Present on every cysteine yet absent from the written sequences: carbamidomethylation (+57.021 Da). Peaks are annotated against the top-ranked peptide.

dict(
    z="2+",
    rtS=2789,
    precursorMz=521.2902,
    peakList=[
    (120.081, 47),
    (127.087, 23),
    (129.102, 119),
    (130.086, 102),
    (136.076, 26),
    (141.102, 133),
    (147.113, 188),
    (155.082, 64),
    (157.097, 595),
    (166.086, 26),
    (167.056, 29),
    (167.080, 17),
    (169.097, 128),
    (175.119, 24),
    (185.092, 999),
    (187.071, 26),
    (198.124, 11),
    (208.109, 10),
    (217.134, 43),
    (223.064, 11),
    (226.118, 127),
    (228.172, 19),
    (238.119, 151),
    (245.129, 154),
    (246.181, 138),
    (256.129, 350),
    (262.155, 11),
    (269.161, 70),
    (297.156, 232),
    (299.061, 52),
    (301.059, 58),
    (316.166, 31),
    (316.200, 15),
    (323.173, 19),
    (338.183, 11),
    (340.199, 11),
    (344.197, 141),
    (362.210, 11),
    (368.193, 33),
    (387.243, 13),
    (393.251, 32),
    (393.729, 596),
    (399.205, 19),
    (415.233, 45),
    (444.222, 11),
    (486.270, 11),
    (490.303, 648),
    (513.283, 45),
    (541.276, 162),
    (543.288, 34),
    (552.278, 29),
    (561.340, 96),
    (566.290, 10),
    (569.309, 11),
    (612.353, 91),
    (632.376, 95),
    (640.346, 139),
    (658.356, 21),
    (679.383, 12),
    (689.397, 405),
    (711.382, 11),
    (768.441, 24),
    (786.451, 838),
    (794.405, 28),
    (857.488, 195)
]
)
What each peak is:
147.11  y1
246.18  y2
393.25  y3
490.30  y4
561.34  y5
632.38  y6
689.40  y7
786.45  y8
393.73  y8 2+
857.49  y9
185.09  b2
256.13  b3
552.28  b7
129.10  y1-H2O
130.09  y1-NH3
228.17  y2-H2O
167.08  b2-H2O
238.12  b3-H2O
157.10  a2
127.09  int. PG-CO
141.10  int. PA-CO
155.08  int. PG
169.10  int. PA
217.13  int. PF-CO
226.12  int. APG
245.13  int. PF
297.16  int. APGA
316.17  int. APF
323.17  int. PAPG
344.20  int. PFV
415.23  int. APFV
541.28  int. PGAAPF
120.08  imm. F
Possible peptides:
#1 SPAPGAAPFVK (very high, 99%)
Modified residues: none
Formula: C49H76N12O13
Theoretical neutral mass: 1040.5655 Da
Share of listed intensity explained: 88%
Bonds covered: 9 of 10
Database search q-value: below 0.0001
Order not shown by the fragments: S1-P2

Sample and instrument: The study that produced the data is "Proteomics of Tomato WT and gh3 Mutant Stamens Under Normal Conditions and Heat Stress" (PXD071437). The sample originates from Solanum lycopersicum. Stamens ground, lysed in SDT buffer, FASP tryptic digestion, nano-UPLC coupled to Q Exactive Plus orbitrap mass spectrometer. Recorded for this sample: strain: Micro-Tom; material: stamens from 10 mm floral buds. The proteins were cleaved with trypsin.